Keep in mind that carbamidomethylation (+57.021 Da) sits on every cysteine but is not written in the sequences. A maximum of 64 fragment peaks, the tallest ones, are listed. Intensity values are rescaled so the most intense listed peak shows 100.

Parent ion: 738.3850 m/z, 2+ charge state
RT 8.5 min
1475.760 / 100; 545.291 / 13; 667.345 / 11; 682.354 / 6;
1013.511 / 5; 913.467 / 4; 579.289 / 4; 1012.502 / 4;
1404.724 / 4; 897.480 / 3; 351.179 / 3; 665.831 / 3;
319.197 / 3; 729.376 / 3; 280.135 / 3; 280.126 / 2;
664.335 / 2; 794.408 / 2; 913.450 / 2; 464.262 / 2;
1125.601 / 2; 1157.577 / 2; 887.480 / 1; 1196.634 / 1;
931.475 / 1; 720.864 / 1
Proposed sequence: AAHALDSKHPEATK (confident)
Formula: C63H102N20O21 | Error: +1.8 ppm | Intensity explained: 95% | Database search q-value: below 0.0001 | Organism: Caulobacter vibrioides | Stretches of unproven order: S7-K8, P10-E11, A12-K14
Ions assigned: 280.135 b3+, 319.197 y3+, 351.179 b4+, 464.262 b5+, 545.291 y5+, 579.289 b6+, 664.335 y6-H2O+, 667.345 y12++, 682.354 y6+, 729.376 prec-H2O++, 794.408 b8+, 897.480 y8+, 913.467 b9-H2O+, 931.475 b9+, 1012.502 y9+, 1013.511 y9+ isotope, 1125.601 y10+, 1157.577 b11+, 1196.634 y11+, 1404.724 y13+, 1475.760 prec+

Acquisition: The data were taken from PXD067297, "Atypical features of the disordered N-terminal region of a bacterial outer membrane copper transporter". Sample: Caulobacter vibrioides NA1000. Periplasmic/OM extraction with Zwittergent, FASP digestion with trypsin or trypsin/Glu-C, nanoElute C18 column, timsTOF Pro PASEF, Mascot search. Experimental condition: strain: NA1000; medium: PYE. The protease used was trypsin. Acquisition was done on timsTOF Pro.